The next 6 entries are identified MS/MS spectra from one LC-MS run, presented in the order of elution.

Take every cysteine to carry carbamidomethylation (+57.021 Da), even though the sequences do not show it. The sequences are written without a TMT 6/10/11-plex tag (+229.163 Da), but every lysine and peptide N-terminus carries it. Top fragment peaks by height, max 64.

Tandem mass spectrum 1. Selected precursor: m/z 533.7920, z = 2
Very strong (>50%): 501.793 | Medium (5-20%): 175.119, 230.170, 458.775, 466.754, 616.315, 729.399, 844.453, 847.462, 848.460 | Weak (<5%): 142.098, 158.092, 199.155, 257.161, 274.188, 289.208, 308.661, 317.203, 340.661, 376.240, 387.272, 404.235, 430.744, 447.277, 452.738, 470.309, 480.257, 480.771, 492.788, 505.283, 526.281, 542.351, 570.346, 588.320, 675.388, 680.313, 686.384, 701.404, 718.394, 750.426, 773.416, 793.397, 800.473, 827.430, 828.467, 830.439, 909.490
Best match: SSEM(+15.99)LVR - 90%
Modifications: oxidation on M4
Calculated monoisotopic mass: 1065.5691 Da
Matched intensity: 67%
Bond coverage: 5 of 6
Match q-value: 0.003
Matched peaks: [(158.092, "y1-NH3"), (175.119, "y1"), (230.170, "tag ion"), (257.161, "y2-NH3"), (274.188, "y2"), (289.208, "a1"), (317.203, "b1"), (376.240, "a2"), (387.272, "y3"), (404.235, "b2"), (470.309, "y4-CH4SO"), (501.793, "prec-CH4SO(2+)"), (505.283, "a3"), (616.315, "b4-CH4SO"), (680.313, "b4"), (686.384, "y6-CH4SO"), (729.399, "b5-CH4SO"), (793.397, "b5"), (828.467, "b6-CH4SO")]

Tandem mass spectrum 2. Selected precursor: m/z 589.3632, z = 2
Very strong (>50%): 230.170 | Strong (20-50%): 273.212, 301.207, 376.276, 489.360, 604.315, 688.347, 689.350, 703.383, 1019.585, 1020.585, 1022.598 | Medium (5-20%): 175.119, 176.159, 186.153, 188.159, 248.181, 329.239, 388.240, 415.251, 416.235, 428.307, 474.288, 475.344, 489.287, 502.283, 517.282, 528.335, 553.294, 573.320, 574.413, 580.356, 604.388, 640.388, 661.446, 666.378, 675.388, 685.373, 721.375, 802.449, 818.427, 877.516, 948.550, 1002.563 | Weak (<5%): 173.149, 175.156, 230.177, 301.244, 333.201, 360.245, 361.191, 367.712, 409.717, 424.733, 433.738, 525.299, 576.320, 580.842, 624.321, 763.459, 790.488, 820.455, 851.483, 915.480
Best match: ASESVVK - 99%
Modifications: only the fixed ones
Calculated monoisotopic mass: 1176.7120 Da
Matched intensity: 47%
Bond coverage: 6 of 6
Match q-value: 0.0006
Matched peaks: [(230.170, "tag ion"), (273.212, "a1"), (301.207, "b1"), (360.245, "a2"), (376.276, "y1"), (388.240, "b2"), (475.344, "y2"), (489.287, "a3"), (517.282, "b3"), (574.413, "y3"), (576.320, "a4"), (580.356, "prec-H2O(2+)"), (604.315, "b4"), (661.446, "y4"), (675.388, "a5"), (685.373, "b5-H2O"), (703.383, "b5"), (790.488, "y5"), (802.449, "b6"), (877.516, "y6")]

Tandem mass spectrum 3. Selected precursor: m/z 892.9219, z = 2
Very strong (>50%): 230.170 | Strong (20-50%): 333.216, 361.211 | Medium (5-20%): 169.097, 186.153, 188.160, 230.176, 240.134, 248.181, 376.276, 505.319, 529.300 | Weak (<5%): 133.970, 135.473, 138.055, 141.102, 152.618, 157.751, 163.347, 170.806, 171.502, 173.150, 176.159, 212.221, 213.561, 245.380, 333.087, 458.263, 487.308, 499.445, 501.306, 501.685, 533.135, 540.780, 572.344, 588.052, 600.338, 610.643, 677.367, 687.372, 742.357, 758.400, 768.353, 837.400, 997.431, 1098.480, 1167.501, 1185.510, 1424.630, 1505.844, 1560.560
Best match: MPAASTCCGDEK - 99%
Modifications: only the fixed ones
Calculated monoisotopic mass: 1783.8309 Da
Matched intensity: 74%
Bond coverage: 10 of 11
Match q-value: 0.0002
Matched peaks: [(230.170, "tag ion"), (240.134, "internal PAA"), (333.087, "internal CGD"), (333.216, "a1"), (361.211, "b1"), (376.276, "y1"), (458.263, "b2"), (487.308, "y2-H2O"), (501.306, "a3"), (505.319, "y2"), (529.300, "b3"), (572.344, "a4"), (600.338, "b4"), (677.367, "y4"), (687.372, "b5"), (837.400, "y5"), (997.431, "y6"), (1098.480, "y7"), (1167.501, "y8-H2O"), (1185.510, "y8"), (1424.630, "y11")]

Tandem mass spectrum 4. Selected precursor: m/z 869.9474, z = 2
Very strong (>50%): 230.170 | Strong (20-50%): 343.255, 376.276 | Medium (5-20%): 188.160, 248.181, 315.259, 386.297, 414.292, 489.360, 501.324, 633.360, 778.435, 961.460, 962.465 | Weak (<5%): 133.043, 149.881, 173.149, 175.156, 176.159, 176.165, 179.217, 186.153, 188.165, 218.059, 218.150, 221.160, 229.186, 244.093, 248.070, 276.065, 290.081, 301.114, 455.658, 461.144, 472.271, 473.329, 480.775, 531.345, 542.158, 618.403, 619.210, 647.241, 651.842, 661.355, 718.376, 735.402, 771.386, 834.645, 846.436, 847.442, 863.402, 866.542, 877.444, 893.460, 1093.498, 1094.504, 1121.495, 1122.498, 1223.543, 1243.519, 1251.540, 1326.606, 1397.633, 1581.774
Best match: LASCGQDCEIK - 99%
Modifications: only the fixed ones
Calculated monoisotopic mass: 1737.8795 Da
Matched intensity: 73%
Bond coverage: 10 of 10
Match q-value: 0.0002
Matched peaks: [(133.043, "imm. C(cam)"), (230.170, "tag ion"), (301.114, "internal GQD"), (315.259, "a1"), (343.255, "b1"), (376.276, "y1"), (386.297, "a2"), (414.292, "b2"), (461.144, "internal CGQD"), (473.329, "a3"), (489.360, "y2"), (501.324, "b3"), (618.403, "y3"), (633.360, "a4"), (661.355, "b4"), (718.376, "b5"), (778.435, "y4"), (846.436, "b6"), (847.442, "b6 13C"), (893.460, "y5"), (961.460, "b7"), (962.465, "b7 13C"), (1093.498, "a8"), (1094.504, "a8 13C"), (1121.495, "b8")]

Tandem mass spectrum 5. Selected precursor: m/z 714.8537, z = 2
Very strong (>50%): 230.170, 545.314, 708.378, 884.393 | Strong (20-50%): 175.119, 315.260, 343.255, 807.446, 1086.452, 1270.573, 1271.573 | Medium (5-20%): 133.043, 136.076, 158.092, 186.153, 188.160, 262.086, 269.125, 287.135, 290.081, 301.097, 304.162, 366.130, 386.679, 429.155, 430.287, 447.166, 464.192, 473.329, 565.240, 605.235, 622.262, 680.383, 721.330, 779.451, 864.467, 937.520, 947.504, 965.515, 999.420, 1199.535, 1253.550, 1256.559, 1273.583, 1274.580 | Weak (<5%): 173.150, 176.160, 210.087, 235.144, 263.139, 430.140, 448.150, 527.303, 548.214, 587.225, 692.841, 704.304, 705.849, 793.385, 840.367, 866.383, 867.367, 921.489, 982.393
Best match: ISDYVGTCER - 99%
Modifications: only the fixed ones
Calculated monoisotopic mass: 1427.6918 Da
Matched intensity: 79%
Bond coverage: 9 of 9
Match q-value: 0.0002
Matched peaks: [(133.043, "imm. C(cam)"), (136.076, "imm. Y"), (158.092, "y1-NH3"), (175.119, "y1"), (230.170, "tag ion"), (235.144, "internal YV-CO"), (262.086, "internal TC"), (263.139, "internal YV"), (287.135, "y2-NH3"), (290.081, "internal CE"), (304.162, "y2"), (315.260, "a1"), (343.255, "b1"), (366.130, "internal SDY"), (430.287, "b2"), (447.166, "y3-NH3"), (448.150, "internal GTCE"), (464.192, "y3"), (527.303, "b3-H2O"), (545.314, "b3"), (548.214, "y4-NH3"), (565.240, "y4"), (605.235, "y5-NH3"), (622.262, "y5"), (680.383, "a4"), (704.304, "y6-NH3"), (705.849, "prec-H2O(2+)"), (708.378, "b4"), (721.330, "y6"), (779.451, "a5"), (807.446, "b5"), (864.467, "b6"), (866.383, "y7-H2O"), (867.367, "y7-NH3"), (884.393, "y7"), (937.520, "a7"), (947.504, "b7-H2O"), (965.515, "b7"), (982.393, "y8-NH3"), (999.420, "y8"), (1086.452, "y9")]

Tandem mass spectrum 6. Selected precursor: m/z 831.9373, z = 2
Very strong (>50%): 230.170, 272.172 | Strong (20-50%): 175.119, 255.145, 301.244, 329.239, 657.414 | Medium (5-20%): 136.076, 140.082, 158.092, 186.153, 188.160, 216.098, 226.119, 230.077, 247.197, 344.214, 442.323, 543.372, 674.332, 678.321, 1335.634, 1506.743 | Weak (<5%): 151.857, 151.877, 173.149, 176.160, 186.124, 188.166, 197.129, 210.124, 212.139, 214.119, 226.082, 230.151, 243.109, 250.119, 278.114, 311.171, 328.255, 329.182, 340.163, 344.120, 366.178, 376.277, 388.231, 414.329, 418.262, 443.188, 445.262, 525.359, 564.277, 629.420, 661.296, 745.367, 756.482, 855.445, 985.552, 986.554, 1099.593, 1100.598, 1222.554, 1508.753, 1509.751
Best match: VITNVNDNYEPR - 99%
Modifications: only the fixed ones
Calculated monoisotopic mass: 1661.8576 Da
Matched intensity: 78%
Bond coverage: 9 of 11
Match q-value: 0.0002
Matched peaks: [(136.076, "imm. Y"), (158.092, "y1-NH3"), (175.119, "y1"), (186.124, "internal NV-CO"), (214.119, "internal NV"), (216.098, "internal TN"), (230.077, "internal ND"), (230.170, "tag ion"), (250.119, "internal NY-CO"), (255.145, "y2-NH3"), (272.172, "y2"), (278.114, "internal NY"), (301.244, "a1"), (311.171, "internal ITN-H2O"), (329.182, "internal ITN"), (329.239, "b1"), (344.120, "internal NDN"), (414.329, "a2"), (442.323, "b2"), (443.188, "internal NVND"), (525.359, "b3-H2O"), (543.372, "b3"), (564.277, "y4"), (629.420, "a4"), (657.414, "b4"), (661.296, "y5-NH3"), (678.321, "y5"), (756.482, "b5"), (985.552, "b7"), (986.554, "b7 13C"), (1099.593, "b8"), (1100.598, "b8 13C")]

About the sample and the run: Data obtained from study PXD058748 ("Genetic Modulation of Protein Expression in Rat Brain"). The origin of the sample is Rattus norvegicus. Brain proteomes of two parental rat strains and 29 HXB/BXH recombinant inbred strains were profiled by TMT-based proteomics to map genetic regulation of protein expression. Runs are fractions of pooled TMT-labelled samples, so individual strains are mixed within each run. Recorded for this sample: material: whole brain. Proteolysis: trypsin. Instrument: Orbitrap Fusion (fragmentation by HCD).